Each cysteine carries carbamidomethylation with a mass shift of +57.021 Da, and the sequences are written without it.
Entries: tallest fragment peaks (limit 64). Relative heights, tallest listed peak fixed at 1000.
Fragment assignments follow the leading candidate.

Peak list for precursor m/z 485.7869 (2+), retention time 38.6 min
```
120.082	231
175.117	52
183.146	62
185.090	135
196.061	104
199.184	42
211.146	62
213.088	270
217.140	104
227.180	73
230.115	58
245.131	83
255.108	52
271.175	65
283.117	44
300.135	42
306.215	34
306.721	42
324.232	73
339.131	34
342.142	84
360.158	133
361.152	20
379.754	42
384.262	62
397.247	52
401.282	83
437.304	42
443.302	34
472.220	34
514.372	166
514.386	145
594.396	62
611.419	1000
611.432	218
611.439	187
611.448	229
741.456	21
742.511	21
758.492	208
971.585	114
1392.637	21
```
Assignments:
mz,ion
175.117,y1 +R
401.282,y3 +LL
514.372,y4 +L
611.419,y5 +P
306.215,y5^2
758.492,y6 +F
379.754,y6^2
213.088,b2 +DP
360.158,b3 +F
271.175,y2-NH3
384.262,y3-NH3
594.396,y5-NH3
741.456,y6-NH3
342.142,b3-H2O
185.090,a2
211.146,PL internal
120.082,imm(F)
Sequences that fit:
  DPFPLLLR (firm, 99%)
Modified residues: none | Elemental formula: C47H75N11O11 | Calculated mass: 969.5648 Da | Precursor mass error: -5.7 ppm | Bond coverage: 5 of 7 | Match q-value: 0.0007 | Observed mass: 969.559 Da | Order not shown by the fragments: D1-P2

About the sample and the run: Species: Schistosoma haematobium. First in-depth proteomic characterisation of Schistosoma haematobium extracts that interact with the host: adult excretory/secretory products, adult tegument, egg excretory/secretory products and soluble egg antigens. Adult ES, tegument and egg ES were fractionated by OFFGEL electrophoresis into 24 fractions per replicate, while soluble egg antigen samples were digested in solution; numbers of replicates differ between extracts. Protein digestion was performed with trypsin. These spectra were measured on TripleTOF 5600.